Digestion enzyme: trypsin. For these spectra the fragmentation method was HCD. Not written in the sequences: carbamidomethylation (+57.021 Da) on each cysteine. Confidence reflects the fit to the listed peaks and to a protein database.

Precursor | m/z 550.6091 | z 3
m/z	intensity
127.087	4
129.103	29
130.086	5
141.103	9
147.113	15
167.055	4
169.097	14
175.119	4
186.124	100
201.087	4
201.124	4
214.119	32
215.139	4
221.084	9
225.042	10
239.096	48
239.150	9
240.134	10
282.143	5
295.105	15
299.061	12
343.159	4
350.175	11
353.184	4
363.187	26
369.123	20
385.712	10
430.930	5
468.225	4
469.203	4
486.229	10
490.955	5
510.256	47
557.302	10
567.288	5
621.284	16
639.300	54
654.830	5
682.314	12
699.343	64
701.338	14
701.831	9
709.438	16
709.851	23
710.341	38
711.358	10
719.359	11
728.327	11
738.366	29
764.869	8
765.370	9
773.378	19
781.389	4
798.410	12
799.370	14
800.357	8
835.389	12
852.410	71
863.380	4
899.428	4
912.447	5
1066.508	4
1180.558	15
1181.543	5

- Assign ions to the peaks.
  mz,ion
186.124,a2
852.410,y7
699.343,b6
639.300,y5
510.256,y4
710.341,y12-NH3^2+
214.119,b2
738.366,y6
129.103,y1-H2O
363.187,y3
709.851,y12-H2O^2+
621.284,y5-H2O
147.113,y1
1180.558,y10
682.314,b6-NH3
798.410,b7
835.389,y7-NH3
350.175,b6^2+
486.229,QKND internal
912.447,b8
654.830,y11^2+
130.086,y1-NH3
567.288,b5-NH3
1066.508,y9
343.159,NVE internal
781.389,b7-NH3

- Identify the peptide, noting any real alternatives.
  NVQKNDVNVEFSEK
Estimated confidence: 99%

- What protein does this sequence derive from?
  Protein SGT1 homolog (SUGT1, Q9Y2Z0), residues 191 to 204.

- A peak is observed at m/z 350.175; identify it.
  m/z 350.175 represents b6^2+, namely the first 6 residues (NVQKND), charge 2+.